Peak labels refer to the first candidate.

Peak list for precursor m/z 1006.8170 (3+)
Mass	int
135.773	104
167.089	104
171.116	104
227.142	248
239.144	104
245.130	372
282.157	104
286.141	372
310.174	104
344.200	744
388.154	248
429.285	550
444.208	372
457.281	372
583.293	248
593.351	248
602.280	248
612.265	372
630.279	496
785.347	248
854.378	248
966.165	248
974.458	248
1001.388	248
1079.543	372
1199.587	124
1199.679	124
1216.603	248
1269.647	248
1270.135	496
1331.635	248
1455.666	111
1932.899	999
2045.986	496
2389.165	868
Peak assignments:
| m/z | ion |
|---|---|
| 245.13 | internal PF |
| 286.14 | b3 |
| 310.17 | y2 |
| 344.20 | internal PFV |
| 444.21 | b5 |
| 457.28 | internal PFVI |
| 602.28 | a7 |
| 612.27 | b7-H2O |
| 630.28 | b7 |
| 1079.54 | y9 |
| 1199.59 | y10-NH3 |
| 1216.60 | y10 |
| 1331.64 | y23++ |
| 1932.90 | y16 |
| 2045.99 | y17 |
| 2389.17 | y20 |
Suggested sequence: GIDASGEPFVIPNTIC[+57.0215]MHEQDNGLLYK (0.90)
PTMs: carbamidomethylation on C16
Error: +1.0 ppm
Backbone bonds with an ion: 9 of 26
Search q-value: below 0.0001
Measured neutral mass: 3017.429 Da
Order taken from the database: G1-D3, G6-E7, P8-V10, P12-M17, E19-L25, Y26-K27

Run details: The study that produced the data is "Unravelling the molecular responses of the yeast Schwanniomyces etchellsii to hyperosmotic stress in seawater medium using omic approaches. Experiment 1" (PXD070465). Conditions of this sample: organism: Schwanniomyces etchellsii; strain: CECT 11406; material: yeast cells. The protein sample was treated with trypsin for digestion. The data come from TripleTOF 6600+.